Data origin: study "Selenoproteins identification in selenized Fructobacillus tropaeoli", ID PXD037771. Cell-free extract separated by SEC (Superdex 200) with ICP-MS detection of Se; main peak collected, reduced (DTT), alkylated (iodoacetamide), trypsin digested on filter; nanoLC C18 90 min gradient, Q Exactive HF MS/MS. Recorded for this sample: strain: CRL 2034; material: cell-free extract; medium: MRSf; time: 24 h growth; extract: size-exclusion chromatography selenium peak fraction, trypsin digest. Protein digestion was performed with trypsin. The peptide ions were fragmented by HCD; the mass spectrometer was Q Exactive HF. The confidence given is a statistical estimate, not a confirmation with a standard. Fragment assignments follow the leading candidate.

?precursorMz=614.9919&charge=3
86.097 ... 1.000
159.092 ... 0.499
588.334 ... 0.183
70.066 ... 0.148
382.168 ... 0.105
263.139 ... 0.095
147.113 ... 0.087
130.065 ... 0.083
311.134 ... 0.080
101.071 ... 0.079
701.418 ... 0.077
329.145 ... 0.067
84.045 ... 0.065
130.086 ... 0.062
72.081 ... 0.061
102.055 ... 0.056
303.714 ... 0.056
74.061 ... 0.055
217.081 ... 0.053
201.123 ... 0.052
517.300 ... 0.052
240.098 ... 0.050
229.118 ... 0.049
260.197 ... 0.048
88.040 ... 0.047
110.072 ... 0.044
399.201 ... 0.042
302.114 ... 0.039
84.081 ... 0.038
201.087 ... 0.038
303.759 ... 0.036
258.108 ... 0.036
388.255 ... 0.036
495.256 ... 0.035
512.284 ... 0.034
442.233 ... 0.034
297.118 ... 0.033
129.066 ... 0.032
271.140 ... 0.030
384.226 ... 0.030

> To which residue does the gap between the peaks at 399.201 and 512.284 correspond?
The peaks are 113.083 apart, matching leucine or isoleucine (L/I) with residue mass 113.084.

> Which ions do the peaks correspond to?
ion	m/z
y1	147.113
y1++	74.061
y2	260.197
y3	388.255
y4	517.300
y5	588.334
y6	701.418
b5	399.201
b6	512.284
y1-NH3	130.086
b3-NH3	240.098
b4-NH3	311.134
b5-NH3	382.168
b6-NH3	495.256
a1	101.071
int. GA	129.066
int. AE	201.087
int. DL-CO	201.123
int. TD	217.081
int. DL	229.118
int. EQ	258.108
int. GAAA	271.140
int. DW	302.114
int. AEQ	329.145
int. LAEQ	442.233
immonium E-H2O	84.045
immonium K-NH3	84.081
immonium L/I	86.097
immonium D	88.040
immonium E	102.055
immonium W	159.092

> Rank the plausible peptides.
1. QGAAALTDLDWLAEQIK: 99%

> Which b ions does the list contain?
b5 and b6.

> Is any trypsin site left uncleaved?
No site was missed.